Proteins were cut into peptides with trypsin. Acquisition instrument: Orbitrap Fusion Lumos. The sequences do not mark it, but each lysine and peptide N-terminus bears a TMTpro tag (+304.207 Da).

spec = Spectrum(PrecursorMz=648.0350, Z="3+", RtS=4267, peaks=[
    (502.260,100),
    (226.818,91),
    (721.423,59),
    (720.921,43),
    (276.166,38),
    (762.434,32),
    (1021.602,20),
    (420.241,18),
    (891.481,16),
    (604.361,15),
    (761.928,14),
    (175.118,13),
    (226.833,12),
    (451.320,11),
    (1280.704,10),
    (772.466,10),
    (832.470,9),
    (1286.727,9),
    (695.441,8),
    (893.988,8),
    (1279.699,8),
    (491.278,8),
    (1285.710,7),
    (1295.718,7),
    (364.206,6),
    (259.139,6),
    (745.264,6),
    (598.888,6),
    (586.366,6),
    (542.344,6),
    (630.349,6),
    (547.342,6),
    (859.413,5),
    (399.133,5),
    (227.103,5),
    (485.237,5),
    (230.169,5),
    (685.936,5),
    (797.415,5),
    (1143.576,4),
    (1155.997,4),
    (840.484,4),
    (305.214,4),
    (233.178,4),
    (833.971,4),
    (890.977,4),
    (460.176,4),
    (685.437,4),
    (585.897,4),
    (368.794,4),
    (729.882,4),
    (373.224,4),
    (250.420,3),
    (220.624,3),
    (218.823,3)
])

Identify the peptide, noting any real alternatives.
DARPLLLIEDPETR [99%]

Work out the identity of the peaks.
  175.118 y1
  276.166 y2
  502.260 y4
  859.413 y7
  1295.718 y11
  761.928 y13²⁺
  420.241 b1
  491.278 b2
  542.344 b7²⁺
  598.888 b8²⁺
  720.921 b10²⁺
  833.971 b12²⁺
  259.139 y2-NH3
  485.237 y4-NH3
  630.349 b3-NH3
  364.206 b4-NH3²⁺
  840.484 b5-NH3
  227.103 internal PE
  305.214 whole tag
  721.423 b10²⁺ M+1

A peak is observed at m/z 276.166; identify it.
The annotation at m/z 276.166 is y2, which stands for the last 2 residues (TR), charge 1+.

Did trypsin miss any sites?
No.

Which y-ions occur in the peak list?
y1, y2, y4, y7, y11 and y13.